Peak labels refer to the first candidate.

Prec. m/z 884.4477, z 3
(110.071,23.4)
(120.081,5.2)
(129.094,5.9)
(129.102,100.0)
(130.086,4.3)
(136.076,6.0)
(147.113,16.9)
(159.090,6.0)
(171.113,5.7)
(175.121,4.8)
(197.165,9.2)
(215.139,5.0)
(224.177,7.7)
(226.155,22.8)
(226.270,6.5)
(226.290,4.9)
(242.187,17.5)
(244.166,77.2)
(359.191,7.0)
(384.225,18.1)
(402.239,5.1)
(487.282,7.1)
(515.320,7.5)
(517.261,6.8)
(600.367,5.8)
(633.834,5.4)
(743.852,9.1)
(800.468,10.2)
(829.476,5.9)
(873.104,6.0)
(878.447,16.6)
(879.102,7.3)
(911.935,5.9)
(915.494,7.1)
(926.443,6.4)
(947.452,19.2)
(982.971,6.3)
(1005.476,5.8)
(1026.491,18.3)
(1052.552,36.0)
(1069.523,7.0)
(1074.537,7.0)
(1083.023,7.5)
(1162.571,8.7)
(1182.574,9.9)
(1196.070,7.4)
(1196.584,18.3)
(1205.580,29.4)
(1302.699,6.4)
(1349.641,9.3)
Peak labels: 147.113 = y1+ +K, 244.166 = y2+ +P, 402.239 = y4+ +GT, 515.320 = y5+ +L, 800.468 = y7+ +WV, 915.494 = y8+ +D, 1052.552 = y9+ +H, 1302.699 = y11+ +HI, 911.935 = y16++, 947.452 = y17++ +A, 982.971 = y18++ +A, 1026.491 = y19++ +S, 1083.023 = y20++ +L, 1205.580 = y23++ +SSA, 242.187 = b2+ +KL, 600.367 = b6+, 829.476 = b9+ +SAA, 1349.641 = b14+, 743.852 = b15++ +H, 926.443 = b18++ +IHD, 129.102 = y1-H2O+, 130.086 = y1-NH3+, 226.155 = y2-H2O+, 384.225 = y4-H2O+, 1196.584 = y23-H2O++, 224.177 = b2-H2O+, 1196.070 = b23-NH3++, 878.447 = precursor-H2O+++, 171.113 = internal LG, 359.191 = internal LSSA, 110.071 = imm(H), 159.090 = imm(W)
Proposed peptide: KLSSALSAASSAC(+57.02)DHIHDWVLGTPK
Match confidence: very strong, 99%
PTMs: carbamidomethylation on C13
Theoretical neutral mass: 2650.3173 Da
Explained intensity: 82%
Cleavages seen: 15 of 24
Source protein: Malate dehydrogenase (cMDH, Q645N0)
Species: Solanum lycopersicum

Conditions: Organism: Solanum lycopersicum. Proteomes of tomato Micro-Tom wild type and gh3 mutant stamens are compared. Stamens from 10 mm buds were sampled under normal conditions and after 5 days of heat stress. The design tests genotype and heat effects. Sample conditions: strain: Micro-Tom; material: stamens from 10 mm floral buds. Digestion of the proteins employed trypsin. MS instrument: Q Exactive.